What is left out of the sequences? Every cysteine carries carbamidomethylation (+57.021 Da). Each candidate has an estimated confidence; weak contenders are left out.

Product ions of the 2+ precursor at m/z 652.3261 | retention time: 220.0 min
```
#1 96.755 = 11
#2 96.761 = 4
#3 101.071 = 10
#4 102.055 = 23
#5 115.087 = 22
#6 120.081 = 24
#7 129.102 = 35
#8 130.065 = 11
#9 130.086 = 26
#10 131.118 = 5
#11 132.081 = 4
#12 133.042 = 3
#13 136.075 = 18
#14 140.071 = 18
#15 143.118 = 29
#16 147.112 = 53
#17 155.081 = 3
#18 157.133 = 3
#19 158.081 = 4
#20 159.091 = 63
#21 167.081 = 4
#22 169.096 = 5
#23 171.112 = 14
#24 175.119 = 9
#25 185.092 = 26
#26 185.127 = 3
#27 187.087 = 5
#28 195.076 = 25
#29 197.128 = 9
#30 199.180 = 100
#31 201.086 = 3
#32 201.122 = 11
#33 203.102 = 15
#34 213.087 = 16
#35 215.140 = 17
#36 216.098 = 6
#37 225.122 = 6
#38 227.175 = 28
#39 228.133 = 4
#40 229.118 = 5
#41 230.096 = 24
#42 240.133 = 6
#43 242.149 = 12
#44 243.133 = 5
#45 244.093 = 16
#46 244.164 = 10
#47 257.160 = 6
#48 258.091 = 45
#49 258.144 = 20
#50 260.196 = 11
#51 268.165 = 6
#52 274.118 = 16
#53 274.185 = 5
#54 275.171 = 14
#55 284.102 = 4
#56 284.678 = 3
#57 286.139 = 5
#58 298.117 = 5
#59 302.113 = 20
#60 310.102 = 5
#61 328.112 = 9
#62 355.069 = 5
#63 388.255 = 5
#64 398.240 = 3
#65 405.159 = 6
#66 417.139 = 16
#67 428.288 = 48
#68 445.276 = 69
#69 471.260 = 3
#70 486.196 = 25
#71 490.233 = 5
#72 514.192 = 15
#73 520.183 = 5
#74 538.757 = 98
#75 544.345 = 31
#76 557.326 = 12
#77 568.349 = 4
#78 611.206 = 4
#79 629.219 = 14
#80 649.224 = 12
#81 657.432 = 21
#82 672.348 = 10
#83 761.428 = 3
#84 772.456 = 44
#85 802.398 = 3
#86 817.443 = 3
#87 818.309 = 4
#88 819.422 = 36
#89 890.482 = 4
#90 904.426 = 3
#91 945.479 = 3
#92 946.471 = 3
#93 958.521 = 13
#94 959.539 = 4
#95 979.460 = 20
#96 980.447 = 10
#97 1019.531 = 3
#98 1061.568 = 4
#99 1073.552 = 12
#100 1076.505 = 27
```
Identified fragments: y_1+ +K 147.11, y_2+ +Q 275.17, y_3+ +L 388.26, y_4+ +G 445.28, y_5+ +V 544.35, y_6+ +L 657.43, y_7+ +D 772.46, y_8+ +W 958.52, y_9+ +D 1073.55, y_1-H2O+ 129.10, y_1-NH3+ 130.09, y_2-H2O+ 257.16, y_2-NH3+ 258.14, y_8-NH3++ 471.26, b_2-H2O+ 213.09, b_3-H2O+ 328.11, b_4-H2O+ 514.19, b_5-H2O+ 629.22, a_1+ 102.06, a_2+ 203.10, internal VGLQ 398.24, internal DWD 417.14, immonium Q 101.07, immonium W 159.09
First choice: ETDWDLVGLQK (90%)
Modified residues: none; Formula: C58H90N14O20; Bond coverage: 9 of 10; Source protein: G protein-coupled receptor kinase (TRIADDRAFT_59012, B3S4A3); Order not fixed by the main ion series: E1-T2
Apparently also in the isolation window: IIPCFDEPALK (2+), giving b_2+ 227.18, y_2+ 260.20, y_4+ 428.29, y_5+ 557.33, y_7+ 819.42, y_9+ 1076.51

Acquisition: The sample was obtained from Trichoplax sp. H2. Conditions of this sample: material: whole animals. The proteins were cleaved with trypsin. The instrument was Q Exactive, and the fragmentation method was HCD.